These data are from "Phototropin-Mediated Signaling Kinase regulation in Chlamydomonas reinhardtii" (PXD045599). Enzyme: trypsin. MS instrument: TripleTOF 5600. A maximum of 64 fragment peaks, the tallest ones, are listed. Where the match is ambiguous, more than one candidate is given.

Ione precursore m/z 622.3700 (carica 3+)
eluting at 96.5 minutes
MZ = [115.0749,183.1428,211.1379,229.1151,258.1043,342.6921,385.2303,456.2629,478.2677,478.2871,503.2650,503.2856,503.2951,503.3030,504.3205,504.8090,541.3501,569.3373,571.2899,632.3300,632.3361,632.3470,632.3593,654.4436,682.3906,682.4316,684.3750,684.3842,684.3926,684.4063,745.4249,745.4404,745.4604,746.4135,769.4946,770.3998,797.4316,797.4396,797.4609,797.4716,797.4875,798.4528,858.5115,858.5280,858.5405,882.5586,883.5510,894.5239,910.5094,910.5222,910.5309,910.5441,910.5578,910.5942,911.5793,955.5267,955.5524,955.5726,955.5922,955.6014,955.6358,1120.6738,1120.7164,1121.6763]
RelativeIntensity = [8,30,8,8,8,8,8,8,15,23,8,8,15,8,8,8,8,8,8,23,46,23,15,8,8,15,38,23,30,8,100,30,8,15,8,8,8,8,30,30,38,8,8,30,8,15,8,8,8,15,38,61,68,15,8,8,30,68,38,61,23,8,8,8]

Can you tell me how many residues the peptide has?
The peptide has 16 residues.

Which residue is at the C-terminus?
Arginine, symbol R.

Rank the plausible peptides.
IDAIRDIIPILEQVTR
Reliability: near certain
Other contenders: none close

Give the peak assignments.
b2 (229.1151), b6²⁺ (342.6921), y8²⁺ (478.2871), y4 (503.2951), a5 (541.3501), b5 (569.3373), y5 (632.3361), b6 (684.3750), y6 (745.4249), b7 (797.4609), y7 (858.5115), b8 (910.5309), y8 (955.5524), b10 (1120.6738), b10 13C (1121.6763)

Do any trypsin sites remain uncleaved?
1 found, after R5.